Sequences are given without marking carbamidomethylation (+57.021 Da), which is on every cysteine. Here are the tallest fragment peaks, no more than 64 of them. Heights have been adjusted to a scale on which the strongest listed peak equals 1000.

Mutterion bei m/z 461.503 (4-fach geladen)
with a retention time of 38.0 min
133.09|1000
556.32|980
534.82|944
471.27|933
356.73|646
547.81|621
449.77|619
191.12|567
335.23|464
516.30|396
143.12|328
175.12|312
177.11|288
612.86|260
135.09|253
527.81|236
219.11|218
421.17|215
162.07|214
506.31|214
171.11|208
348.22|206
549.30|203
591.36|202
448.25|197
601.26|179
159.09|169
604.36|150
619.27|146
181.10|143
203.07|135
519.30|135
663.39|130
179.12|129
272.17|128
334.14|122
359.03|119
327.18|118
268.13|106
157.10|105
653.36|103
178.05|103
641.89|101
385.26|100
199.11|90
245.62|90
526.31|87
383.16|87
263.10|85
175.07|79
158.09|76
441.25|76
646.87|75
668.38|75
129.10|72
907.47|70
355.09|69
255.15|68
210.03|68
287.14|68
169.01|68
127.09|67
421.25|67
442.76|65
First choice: AFDSPTLGLGGDK(+43.01)RLPR - strong
Formula: C80H131N25O25; Monoisotopic mass: 1841.9748 Da; Backbone bonds with an ion: 13 of 16; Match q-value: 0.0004; Protein: Putative Vitamin B12 transporter BtuB (NITINOP_2550, A0A0S4L0I7); Position in protein: 565-581; Taxon: Candidatus Nitrospira; Neutral mass: 1841.983 Da
Annotation:
143.12 → int(LG-CO)
158.09 → y1-NH3
171.11 → int(LG)
175.07 → int(DS-CO)
175.12 → y1
181.10 → int(PT-H2O)
191.12 → a2
199.11 → int(PT)
203.07 → int(DS)
219.11 → b2
255.15 → y2-NH3
263.10 → int(FD)
272.17 → y2
287.14 → int(DK(+43.01))
334.14 → b3
348.22 → y5-NH3^2
356.73 → y5^2
385.26 → y3
421.17 → b4
442.76 → y7^2
471.27 → y8^2
519.30 → y9-NH3^2
527.81 → y9^2
547.81 → y10-NH3^2
556.32 → y10^2
601.26 → b6-H2O
612.86 → y11^2
619.27 → b6
663.39 → y12^2

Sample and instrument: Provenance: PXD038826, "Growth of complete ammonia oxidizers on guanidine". The sample analysed here came from Candidatus Nitrospira inopinata. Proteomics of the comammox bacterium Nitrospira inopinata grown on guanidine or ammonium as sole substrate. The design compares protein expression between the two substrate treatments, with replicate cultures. Enzyme: trypsin. Acquisition details: instrument Q Exactive HF, fragmentation HCD.